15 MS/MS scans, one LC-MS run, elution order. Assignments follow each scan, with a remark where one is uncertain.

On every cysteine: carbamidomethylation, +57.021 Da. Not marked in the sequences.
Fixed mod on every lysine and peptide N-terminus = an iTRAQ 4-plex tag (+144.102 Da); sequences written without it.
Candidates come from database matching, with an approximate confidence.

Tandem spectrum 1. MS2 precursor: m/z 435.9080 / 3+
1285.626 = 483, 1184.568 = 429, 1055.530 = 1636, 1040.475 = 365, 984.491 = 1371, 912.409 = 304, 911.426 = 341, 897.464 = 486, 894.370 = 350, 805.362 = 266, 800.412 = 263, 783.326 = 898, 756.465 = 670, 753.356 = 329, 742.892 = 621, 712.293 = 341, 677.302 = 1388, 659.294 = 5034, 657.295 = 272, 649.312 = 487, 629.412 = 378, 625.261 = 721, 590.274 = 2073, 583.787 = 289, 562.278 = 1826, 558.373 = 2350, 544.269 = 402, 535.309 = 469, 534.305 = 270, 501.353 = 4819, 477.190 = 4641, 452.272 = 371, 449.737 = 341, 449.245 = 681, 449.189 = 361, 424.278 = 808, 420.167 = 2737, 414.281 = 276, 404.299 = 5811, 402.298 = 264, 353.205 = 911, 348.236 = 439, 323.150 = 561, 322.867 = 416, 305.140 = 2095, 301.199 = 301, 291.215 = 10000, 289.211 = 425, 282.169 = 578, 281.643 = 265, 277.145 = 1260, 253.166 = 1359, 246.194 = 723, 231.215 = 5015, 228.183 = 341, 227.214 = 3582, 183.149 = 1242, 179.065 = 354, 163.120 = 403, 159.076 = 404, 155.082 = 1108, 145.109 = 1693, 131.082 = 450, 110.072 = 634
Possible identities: {"CN[Deamidated]GISAGPIK": "99%"}
Bond coverage: 9 of 9
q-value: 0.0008
Marked peaks: 291.215 is y1, 404.299 is y2, 501.353 is y3, 558.373 is y4, 629.412 is y5, 305.140 is b1, 420.167 is b2, 477.190 is b3, 590.274 is b4, 677.302 is b5, 805.362 is b7, 659.294 is b5-H2O, 277.145 is a1, 449.189 is a3, 562.278 is a4, 649.312 is a5, 131.082 is SA-CO internal, 155.082 is GP internal, 159.076 is SA internal, 145.109 is intact tag

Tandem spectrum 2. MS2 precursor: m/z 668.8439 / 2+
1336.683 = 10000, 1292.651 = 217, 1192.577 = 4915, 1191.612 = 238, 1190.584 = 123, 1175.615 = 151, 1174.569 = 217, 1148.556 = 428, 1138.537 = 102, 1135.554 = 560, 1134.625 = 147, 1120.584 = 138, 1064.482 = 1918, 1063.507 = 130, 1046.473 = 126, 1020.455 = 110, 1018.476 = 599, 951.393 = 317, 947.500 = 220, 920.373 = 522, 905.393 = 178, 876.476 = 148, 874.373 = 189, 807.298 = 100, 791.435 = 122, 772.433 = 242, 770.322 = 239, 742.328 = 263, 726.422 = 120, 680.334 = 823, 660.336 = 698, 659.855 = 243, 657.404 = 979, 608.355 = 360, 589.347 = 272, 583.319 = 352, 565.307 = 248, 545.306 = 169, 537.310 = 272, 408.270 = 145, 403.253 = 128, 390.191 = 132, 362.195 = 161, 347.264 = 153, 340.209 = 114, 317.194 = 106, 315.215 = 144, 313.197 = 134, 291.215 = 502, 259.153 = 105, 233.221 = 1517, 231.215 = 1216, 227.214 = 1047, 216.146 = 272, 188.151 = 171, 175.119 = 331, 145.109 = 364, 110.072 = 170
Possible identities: {"GGMATGEYLK and a sodium ion in place of a proton (+21.982 Da), position not fixed by the fragments": "40%", "none of these": "60%"}
Marked peaks: 291.215 is y1, 947.500 is y7, 1135.554 is y9, 259.153 is b2, 390.191 is b3, 770.322 is b7, 1046.473 is b9, 362.195 is a3, 742.328 is a7, 1018.476 is a9, 660.336 is precursor-NH3++, 1336.683 is precursor, 145.109 is intact tag

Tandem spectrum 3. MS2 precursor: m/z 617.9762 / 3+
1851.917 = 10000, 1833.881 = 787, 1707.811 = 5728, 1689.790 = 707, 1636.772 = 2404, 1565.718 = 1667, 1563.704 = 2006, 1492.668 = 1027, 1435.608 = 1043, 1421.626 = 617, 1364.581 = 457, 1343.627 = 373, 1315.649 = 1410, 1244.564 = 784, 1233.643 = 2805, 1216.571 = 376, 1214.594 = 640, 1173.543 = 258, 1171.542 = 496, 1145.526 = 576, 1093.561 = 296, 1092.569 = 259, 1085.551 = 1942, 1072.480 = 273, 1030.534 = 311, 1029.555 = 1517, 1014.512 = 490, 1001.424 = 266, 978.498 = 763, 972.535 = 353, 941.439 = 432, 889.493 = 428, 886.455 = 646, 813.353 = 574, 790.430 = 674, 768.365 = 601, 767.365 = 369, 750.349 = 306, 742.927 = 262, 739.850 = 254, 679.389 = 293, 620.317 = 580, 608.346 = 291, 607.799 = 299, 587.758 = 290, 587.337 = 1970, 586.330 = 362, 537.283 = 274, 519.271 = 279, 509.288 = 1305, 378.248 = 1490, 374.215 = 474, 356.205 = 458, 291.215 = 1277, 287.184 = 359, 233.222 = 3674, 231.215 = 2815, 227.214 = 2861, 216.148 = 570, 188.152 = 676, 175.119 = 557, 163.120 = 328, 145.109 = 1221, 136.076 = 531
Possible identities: no reliable match

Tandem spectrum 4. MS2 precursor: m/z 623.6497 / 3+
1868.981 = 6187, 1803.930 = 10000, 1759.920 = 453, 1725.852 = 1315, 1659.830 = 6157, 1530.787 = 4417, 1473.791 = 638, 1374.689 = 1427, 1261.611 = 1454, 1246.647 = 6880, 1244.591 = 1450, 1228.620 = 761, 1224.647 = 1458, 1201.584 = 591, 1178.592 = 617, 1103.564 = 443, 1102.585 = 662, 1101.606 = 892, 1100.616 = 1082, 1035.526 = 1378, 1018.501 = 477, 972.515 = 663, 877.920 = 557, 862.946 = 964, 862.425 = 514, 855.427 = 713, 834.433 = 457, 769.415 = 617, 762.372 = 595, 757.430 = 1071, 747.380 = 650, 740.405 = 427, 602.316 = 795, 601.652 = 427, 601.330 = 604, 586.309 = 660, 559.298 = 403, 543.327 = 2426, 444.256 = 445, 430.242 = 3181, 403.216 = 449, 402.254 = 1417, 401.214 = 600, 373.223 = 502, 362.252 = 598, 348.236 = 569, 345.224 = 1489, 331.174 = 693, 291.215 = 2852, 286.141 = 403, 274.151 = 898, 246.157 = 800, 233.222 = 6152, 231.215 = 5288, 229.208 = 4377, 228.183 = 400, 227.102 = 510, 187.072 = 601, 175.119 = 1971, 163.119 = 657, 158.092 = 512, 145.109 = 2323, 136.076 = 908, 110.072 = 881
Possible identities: {"EGVLPEYDRETM[Oxidation]LR with an M+1 precursor": "80%", "none of these": "20%"}
Marked peaks: 175.119 is y1, 274.151 is b1, 331.174 is b2, 430.242 is b3, 543.327 is b4, 769.415 is b6, 602.316 is b9++, 158.092 is y1-NH3, 601.330 is y5-CH4SO, 757.430 is y6-CH4SO, 1035.526 is y8-CH4SO, 1261.611 is y10-CH4SO, 1530.787 is y13-CH4SO, 246.157 is a1, 136.076 is immonium Y, 145.109 is intact tag

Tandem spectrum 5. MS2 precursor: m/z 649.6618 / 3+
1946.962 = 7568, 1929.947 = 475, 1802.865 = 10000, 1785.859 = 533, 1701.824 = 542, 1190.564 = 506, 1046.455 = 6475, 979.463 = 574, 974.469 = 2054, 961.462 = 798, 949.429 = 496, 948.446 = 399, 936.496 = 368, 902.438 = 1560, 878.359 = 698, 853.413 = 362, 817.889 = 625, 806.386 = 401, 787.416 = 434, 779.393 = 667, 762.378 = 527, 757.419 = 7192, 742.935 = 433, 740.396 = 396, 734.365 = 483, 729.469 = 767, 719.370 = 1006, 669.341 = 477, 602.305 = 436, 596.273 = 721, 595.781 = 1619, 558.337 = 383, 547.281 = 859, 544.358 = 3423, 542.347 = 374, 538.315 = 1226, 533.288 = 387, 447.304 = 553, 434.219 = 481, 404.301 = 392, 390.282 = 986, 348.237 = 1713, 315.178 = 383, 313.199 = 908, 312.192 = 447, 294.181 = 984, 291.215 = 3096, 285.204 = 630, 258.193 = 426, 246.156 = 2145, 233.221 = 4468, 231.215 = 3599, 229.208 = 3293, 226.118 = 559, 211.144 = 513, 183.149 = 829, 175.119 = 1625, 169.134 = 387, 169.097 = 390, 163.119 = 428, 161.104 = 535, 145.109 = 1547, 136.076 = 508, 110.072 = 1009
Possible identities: {"PAPQPSAPYDPLTAEAR with a sodium ion in place of a proton (+21.982 Da); the site is not settled": "40%", "none of these": "60%"}
Marked peaks: 175.119 is y1, 246.156 is y2, 547.281 is y5, 757.419 is y7, 817.889 is y15++, 853.413 is y16++, 313.199 is b2, 538.315 is b4, 1190.564 is b10, 1701.824 is b15, 740.396 is y7-NH3, 285.204 is a2, 1946.962 is precursor, 136.076 is immonium Y, 145.109 is intact tag

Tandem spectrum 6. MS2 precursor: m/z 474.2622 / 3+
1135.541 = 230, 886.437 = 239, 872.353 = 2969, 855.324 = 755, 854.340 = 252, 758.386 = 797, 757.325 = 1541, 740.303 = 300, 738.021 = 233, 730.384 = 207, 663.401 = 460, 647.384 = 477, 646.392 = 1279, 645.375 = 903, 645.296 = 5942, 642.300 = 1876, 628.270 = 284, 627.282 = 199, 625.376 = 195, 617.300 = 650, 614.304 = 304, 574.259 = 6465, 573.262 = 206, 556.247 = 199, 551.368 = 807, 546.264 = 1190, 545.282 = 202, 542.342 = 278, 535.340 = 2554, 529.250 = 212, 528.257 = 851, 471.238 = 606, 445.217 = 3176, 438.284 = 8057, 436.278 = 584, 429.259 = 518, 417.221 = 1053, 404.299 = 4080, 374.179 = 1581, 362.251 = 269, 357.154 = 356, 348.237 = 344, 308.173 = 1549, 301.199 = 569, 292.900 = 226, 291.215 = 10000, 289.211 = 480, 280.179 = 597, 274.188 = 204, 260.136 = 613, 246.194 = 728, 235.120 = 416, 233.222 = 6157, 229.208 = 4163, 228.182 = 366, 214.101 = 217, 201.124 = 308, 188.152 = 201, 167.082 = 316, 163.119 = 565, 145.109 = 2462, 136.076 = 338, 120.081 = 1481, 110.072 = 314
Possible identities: {"N[Deamidated]NAEALQMLK": "95%", "NN[Deamidated]AEALQMLK": "5%"}
Bond coverage: 9 of 9
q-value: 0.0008
Marked peaks, assuming the first: 291.215 is y1, 404.299 is y2, 535.340 is y3, 663.401 is y4, 260.136 is b1, 374.179 is b2, 445.217 is b3, 574.259 is b4, 645.296 is b5, 758.386 is b6, 886.437 is b7, 274.188 is y1-NH3, 357.154 is b2-NH3, 556.247 is b4-H2O, 627.282 is b5-H2O, 628.270 is b5-NH3, 417.221 is a3, 546.264 is a4, 617.300 is a5, 730.384 is a6, 145.109 is intact tag

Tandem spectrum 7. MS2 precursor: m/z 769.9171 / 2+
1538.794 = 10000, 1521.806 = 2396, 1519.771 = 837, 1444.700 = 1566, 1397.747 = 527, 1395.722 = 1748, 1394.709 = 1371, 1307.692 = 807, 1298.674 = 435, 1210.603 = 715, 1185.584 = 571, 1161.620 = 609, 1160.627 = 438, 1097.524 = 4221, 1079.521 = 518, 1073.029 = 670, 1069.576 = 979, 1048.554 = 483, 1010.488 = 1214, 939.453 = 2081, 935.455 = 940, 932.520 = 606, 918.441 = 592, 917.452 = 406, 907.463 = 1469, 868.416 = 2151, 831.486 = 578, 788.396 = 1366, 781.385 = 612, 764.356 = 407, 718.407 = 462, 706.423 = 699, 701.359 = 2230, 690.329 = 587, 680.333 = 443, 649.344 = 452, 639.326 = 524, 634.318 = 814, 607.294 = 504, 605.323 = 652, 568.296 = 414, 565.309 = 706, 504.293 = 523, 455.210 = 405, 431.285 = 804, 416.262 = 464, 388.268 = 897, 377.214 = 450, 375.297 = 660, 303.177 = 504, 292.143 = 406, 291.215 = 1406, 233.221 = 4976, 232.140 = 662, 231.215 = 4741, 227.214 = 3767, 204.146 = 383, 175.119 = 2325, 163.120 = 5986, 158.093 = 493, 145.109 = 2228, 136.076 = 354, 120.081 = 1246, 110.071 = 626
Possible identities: {"SFNNTIITITDR": "90%"}
Bond coverage: 7 of 11
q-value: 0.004
Peptide ends: one end was not made by the enzyme
Marked peaks: 175.119 is y1, 605.323 is y5, 718.407 is y6, 831.486 is y7, 1160.627 is y10, 1307.692 is y11, 232.140 is b1, 607.294 is b4, 158.093 is y1-NH3, 690.329 is b5-H2O, 204.146 is a1, 120.081 is immonium F, 145.109 is intact tag

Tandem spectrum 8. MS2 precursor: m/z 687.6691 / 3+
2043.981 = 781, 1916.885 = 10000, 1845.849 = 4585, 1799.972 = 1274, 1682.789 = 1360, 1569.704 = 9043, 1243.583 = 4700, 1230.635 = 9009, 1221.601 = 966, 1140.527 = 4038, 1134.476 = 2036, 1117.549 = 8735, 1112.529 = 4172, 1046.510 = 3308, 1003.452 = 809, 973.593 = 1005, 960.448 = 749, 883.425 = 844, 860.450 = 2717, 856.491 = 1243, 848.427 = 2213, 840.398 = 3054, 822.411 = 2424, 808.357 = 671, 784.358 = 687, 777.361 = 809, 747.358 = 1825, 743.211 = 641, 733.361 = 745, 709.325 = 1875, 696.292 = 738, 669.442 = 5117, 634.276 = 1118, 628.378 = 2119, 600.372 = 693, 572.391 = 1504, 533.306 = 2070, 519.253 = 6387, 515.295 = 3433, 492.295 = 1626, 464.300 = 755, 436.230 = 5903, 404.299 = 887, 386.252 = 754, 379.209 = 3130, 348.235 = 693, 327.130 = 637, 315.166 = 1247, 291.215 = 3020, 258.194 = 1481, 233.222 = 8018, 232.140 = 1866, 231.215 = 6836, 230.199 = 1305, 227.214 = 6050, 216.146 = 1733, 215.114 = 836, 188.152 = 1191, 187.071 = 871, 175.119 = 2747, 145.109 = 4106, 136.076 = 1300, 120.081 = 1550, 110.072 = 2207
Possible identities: {"AYIPNDYHVLGTDGFGR and a sodium ion in place of a proton (+21.982 Da), position not fixed by the fragments": "90%"}
Marked peaks: 175.119 is y1, 232.140 is y2, 436.230 is y4, 709.325 is y7, 822.411 is y8, 1221.601 is y11, 1569.704 is y14, 1845.849 is y16, 216.146 is b1, 379.209 is b2, 492.295 is b3, 840.398 is b6, 1140.527 is b8, 1682.789 is b14, 215.114 is y2-NH3, 747.358 is b12-NH3++, 188.152 is a1, 464.300 is a3, 1112.529 is a8, 110.072 is immonium H, 120.081 is immonium F, 136.076 is immonium Y, 145.109 is intact tag

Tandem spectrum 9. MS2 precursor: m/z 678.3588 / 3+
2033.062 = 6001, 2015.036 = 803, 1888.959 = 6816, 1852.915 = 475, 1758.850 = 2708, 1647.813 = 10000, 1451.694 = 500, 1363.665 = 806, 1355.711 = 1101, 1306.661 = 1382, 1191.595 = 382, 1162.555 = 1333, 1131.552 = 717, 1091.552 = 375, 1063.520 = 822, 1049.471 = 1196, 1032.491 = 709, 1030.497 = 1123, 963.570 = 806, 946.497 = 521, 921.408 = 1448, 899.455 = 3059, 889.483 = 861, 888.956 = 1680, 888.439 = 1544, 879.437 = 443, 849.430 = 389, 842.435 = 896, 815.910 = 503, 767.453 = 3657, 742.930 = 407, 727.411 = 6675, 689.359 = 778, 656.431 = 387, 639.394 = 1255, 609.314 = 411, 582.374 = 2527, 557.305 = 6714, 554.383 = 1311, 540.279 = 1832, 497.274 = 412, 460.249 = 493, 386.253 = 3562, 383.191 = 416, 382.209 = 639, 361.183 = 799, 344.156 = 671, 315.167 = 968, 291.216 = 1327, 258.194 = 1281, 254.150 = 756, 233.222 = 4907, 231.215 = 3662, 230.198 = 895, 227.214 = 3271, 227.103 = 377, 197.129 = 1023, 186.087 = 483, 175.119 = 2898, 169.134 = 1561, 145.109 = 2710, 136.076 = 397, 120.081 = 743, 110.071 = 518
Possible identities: no reliable match

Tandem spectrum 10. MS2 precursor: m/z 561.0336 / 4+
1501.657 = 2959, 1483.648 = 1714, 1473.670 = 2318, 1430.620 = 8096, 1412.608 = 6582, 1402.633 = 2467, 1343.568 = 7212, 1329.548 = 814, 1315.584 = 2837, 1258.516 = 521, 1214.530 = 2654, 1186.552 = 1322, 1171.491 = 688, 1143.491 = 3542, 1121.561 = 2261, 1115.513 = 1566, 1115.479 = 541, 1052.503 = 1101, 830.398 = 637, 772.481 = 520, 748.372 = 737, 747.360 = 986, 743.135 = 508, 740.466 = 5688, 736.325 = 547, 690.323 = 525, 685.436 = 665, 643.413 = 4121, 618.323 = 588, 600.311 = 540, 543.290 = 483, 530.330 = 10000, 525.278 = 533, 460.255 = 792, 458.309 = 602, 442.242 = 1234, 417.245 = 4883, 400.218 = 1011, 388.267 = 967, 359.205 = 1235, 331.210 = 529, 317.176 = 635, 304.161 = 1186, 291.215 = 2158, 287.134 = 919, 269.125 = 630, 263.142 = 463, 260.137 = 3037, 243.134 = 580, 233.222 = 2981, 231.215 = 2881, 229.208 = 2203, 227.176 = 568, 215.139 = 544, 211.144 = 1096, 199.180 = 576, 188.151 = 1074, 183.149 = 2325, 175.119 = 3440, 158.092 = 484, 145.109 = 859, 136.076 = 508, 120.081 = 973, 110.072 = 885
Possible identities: no confident match

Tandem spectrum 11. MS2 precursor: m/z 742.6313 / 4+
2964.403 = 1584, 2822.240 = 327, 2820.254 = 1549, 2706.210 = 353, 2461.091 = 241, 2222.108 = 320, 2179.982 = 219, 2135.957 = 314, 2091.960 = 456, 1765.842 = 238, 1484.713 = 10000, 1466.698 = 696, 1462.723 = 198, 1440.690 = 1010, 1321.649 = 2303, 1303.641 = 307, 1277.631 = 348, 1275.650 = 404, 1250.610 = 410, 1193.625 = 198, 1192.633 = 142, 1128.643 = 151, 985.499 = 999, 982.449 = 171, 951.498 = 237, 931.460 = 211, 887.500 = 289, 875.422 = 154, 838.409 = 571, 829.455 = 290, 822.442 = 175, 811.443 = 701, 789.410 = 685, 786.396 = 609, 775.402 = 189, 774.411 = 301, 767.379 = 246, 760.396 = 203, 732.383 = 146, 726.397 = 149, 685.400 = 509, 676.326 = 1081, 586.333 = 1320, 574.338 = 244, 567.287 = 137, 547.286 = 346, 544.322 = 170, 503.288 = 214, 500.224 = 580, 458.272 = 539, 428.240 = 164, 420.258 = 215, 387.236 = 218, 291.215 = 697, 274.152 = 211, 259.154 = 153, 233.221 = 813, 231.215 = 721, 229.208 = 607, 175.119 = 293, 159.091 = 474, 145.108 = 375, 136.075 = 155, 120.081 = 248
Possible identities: {"EIAQVGSISAN[Deamidated]SDEQVGAIIAEAM[Oxidation]EK with an M+2 precursor": "45%", "EIAQVGSISANSDEQ[Deamidated]VGAIIAEAM[Oxidation]EK with an M+2 precursor": "20%", "EIAQVGSISANSDEQVGAIIAEAM[Oxidation]EK with an M+3 precursor": "20%"}
Marked peaks, assuming the first: 291.215 is y1, 420.258 is y2, 767.379 is y5, 838.409 is y6, 951.498 is y7, 1192.633 is y10, 274.152 is b1, 387.236 is b2, 458.272 is b3, 586.333 is b4, 685.400 is b5, 829.455 is b7, 774.411 is y6-CH4SO, 887.500 is y7-CH4SO, 1128.643 is y10-CH4SO, 811.443 is b7-H2O, 145.108 is intact tag

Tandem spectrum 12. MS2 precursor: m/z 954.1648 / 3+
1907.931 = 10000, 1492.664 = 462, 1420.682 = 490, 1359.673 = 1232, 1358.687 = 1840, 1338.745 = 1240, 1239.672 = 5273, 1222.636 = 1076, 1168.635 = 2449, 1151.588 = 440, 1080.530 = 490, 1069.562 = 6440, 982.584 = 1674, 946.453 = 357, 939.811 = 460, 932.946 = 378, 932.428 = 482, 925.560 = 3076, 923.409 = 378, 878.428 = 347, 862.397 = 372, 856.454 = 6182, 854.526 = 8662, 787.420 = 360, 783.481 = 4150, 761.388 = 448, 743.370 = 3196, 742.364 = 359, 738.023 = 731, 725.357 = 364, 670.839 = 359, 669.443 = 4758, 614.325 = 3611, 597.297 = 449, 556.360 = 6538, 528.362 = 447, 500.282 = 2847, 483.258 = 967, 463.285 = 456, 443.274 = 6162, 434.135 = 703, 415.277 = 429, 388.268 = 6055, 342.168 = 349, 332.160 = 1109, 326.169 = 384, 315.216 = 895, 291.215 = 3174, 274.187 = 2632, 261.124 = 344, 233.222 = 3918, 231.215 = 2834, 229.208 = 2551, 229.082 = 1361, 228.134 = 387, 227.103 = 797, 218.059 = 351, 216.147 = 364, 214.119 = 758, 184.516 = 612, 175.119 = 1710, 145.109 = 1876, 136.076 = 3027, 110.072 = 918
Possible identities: {"AVQILNAAGCTDYVAVNVLENPEVR with an M+1 precursor": "99%"}
Bond coverage: 20 of 24
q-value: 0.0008
Marked peaks: 175.119 is y1, 274.187 is y2, 500.282 is y4, 614.325 is y5, 743.370 is y6, 856.454 is y7, 1069.562 is y9, 1168.635 is y10, 1239.672 is y11, 1338.745 is y12, 216.147 is b1, 315.216 is b2, 443.274 is b3, 556.360 is b4, 669.443 is b5, 783.481 is b6, 854.526 is b7, 925.560 is b8, 982.584 is b9, 1358.687 is b12, 483.258 is y4-NH3, 597.297 is y5-NH3, 725.357 is y6-H2O, 1222.636 is y11-NH3, 415.277 is a3, 528.362 is a4, 214.119 is VN internal, 218.059 is GC internal, 227.103 is PE internal, 228.134 is VQ internal, 326.169 is PEV internal, 434.135 is GCTD internal, 136.076 is immonium Y, 145.109 is intact tag

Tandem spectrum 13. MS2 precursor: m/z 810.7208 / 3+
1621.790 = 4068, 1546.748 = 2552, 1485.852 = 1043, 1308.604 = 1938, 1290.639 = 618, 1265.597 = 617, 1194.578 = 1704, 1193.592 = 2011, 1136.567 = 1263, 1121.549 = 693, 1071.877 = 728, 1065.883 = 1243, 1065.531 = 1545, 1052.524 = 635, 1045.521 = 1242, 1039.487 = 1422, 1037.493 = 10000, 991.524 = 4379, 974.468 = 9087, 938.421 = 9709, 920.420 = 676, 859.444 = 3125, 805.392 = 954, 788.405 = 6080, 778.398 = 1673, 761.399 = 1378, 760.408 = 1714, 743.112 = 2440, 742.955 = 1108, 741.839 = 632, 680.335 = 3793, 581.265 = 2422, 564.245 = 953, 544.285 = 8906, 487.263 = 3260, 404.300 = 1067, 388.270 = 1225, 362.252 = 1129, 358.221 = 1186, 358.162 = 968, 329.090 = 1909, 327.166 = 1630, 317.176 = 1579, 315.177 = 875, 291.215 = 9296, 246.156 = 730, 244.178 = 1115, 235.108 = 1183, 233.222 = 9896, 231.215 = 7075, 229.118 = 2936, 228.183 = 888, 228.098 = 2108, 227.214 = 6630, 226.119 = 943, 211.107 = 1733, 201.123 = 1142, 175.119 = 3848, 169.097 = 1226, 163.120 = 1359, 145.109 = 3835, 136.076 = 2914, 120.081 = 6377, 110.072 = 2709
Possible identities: {"VNEGPFADFN[Deamidated]GVVEEVNYER with an M+1 precursor": "90%"}
Bond coverage: 15 of 19
Marked peaks: 175.119 is y1, 581.265 is y4, 680.335 is y5, 938.421 is y7, 1037.493 is y8, 1136.567 is y9, 1193.592 is y10, 1308.604 is y11, 244.178 is b1, 358.221 is b2, 487.263 is b3, 544.285 is b4, 788.405 is b6, 859.444 is b7, 974.468 is b8, 1121.549 is b9, 564.245 is y4-NH3, 920.420 is y7-H2O, 760.408 is a6, 201.123 is VE-CO internal, 211.107 is VE-H2O internal, 229.118 is VE internal, 358.162 is VEE internal, 120.081 is immonium F, 136.076 is immonium Y, 145.109 is intact tag

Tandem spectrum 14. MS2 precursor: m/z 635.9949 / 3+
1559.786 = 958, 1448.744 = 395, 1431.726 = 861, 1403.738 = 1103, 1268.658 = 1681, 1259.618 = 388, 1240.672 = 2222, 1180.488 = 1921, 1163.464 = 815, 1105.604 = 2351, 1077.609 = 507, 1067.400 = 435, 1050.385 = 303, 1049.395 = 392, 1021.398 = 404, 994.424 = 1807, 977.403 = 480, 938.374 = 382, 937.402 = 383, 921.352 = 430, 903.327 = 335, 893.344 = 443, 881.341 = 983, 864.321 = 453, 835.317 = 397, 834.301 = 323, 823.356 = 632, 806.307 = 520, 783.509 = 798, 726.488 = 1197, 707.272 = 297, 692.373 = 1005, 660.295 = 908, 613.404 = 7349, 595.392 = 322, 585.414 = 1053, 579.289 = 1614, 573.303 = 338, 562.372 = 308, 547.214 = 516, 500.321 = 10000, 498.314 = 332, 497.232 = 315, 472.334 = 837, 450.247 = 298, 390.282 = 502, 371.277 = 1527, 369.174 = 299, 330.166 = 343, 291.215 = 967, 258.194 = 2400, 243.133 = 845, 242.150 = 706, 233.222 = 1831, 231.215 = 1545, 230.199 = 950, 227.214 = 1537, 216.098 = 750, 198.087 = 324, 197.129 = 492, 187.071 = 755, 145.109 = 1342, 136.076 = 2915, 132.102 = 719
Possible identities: unidentified

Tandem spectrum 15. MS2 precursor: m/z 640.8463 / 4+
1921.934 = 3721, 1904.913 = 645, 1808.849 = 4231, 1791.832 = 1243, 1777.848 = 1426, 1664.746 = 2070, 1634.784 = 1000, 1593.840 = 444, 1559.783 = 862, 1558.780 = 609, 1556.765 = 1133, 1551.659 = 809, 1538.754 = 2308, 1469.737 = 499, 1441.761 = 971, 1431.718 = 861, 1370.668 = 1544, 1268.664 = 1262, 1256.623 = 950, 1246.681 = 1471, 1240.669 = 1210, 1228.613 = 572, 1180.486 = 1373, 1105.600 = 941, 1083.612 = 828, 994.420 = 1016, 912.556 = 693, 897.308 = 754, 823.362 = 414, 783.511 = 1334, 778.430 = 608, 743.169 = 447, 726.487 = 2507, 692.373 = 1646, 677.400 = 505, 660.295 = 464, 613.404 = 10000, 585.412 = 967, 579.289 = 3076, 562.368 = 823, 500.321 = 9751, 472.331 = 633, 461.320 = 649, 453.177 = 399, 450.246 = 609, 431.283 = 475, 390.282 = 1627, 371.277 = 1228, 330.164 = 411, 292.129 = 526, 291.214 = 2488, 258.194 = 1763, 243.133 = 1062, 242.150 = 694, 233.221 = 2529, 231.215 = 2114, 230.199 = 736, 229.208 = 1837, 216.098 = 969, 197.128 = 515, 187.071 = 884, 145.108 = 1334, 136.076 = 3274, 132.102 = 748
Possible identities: {"AAYEIVSQLDNVSILTDTAVK plus a sodium ion in place of a proton (+21.982 Da), site not determined": "90%"}
Marked peaks: 291.214 is y1, 390.282 is y2, 461.320 is y3, 562.368 is y4, 677.400 is y5, 1441.761 is y12, 450.246 is b3, 579.289 is b4, 692.373 is b5, 1256.623 is b10, 1370.668 is b11, 1469.737 is b12, 1556.765 is b13, 1538.754 is b13-H2O, 330.164 is LTD internal, 136.076 is immonium Y, 145.108 is intact tag

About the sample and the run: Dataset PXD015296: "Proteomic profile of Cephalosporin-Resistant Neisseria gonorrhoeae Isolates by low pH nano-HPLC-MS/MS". Sample origin: Neisseria gonorrhoeae. Sample details: material: cells; medium: GC agar; time: 20 h growth; extract: whole-cell lysate, tryptic peptides; itraq channels: reference strain ATCC 49226 (114) and three cephalosporin-resistant clinical isolates (115, 116, 117). Protease: trypsin. Spectra from Q Exactive.